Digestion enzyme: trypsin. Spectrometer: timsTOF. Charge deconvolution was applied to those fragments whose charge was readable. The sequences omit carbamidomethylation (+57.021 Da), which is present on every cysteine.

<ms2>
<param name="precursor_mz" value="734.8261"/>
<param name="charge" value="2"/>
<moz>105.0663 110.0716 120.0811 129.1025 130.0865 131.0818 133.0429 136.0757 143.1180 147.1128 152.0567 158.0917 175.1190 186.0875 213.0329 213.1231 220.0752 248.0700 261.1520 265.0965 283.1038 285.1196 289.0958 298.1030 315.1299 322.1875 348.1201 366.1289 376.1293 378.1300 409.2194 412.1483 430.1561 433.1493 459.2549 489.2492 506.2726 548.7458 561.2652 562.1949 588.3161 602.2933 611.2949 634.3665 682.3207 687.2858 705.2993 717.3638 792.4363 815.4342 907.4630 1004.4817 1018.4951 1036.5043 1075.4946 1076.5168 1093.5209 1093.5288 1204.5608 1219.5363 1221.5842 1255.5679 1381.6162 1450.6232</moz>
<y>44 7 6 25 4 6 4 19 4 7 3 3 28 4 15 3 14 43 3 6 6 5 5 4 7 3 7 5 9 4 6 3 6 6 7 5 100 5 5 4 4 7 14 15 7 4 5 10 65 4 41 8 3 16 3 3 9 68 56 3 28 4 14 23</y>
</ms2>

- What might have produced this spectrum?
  {"SCQGEN(+0.98)GTKPSFR": 0.99}

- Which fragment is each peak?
  imm. F (120.0811), imm. C(cam) (133.0429), y1-NH3 (158.0917), y1 (175.1190), int(QG) (186.0875), a2 (220.0752), b2 (248.0700), int(CQ) (289.0958), int(QGE) (315.1299), y2 (322.1875), b3 (376.1293), y3 (409.2194), int(QGEN(+0.98)) (430.1561), b4 (433.1493), y4-NH3 (489.2492), y4 (506.2726), b5 (562.1949), y11-H2O++ (602.2933), y11++ (611.2949), y5 (634.3665), y7 (792.4363), y8 (907.4630), y9-H2O (1018.4951), y9 (1036.5043), y10 (1093.5288), y11-NH3 (1204.5608), y11 (1221.5842), y12 (1381.6162)

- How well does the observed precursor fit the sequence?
  The theoretical m/z is 734.8279, which gives an error of -2.4 ppm.